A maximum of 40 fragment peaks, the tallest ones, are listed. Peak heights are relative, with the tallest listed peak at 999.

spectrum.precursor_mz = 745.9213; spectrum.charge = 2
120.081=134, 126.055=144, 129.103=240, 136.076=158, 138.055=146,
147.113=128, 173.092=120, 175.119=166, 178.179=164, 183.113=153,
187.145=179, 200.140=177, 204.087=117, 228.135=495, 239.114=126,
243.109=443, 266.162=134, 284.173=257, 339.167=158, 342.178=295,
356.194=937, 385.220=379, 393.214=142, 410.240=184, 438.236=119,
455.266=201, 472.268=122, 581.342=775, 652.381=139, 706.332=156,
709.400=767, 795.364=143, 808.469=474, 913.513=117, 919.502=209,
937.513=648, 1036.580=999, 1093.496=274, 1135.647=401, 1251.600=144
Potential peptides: {"INQVVEVGAPVTHK": 0.99}
Mods: none | Precursor error: +1.9 ppm | Backbone bonds with an ion: 11 of 13 | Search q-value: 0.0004 | Termini: one end was not made by the enzyme | Residues whose order the peaks leave open: I1-N2, P10-V11
Annotation:
1036.580  y10
356.194  b3
581.342  y5
709.400  y7
937.513  y9
228.135  b2
808.469  y8
243.109  int. NQ
1135.647  y11
385.220  y3
342.178  int. NQV
284.173  y2
129.103  y1-H2O
919.502  y9-H2O
455.266  b4
200.140  a2
339.167  b3-NH3
652.381  y6
266.162  y2-H2O
147.113  y1
239.114  int. TH
438.236  b4-NH3

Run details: Proteolytic enzyme: trypsin. Instrument used: Orbitrap Fusion Lumos. Fragmentation used: HCD.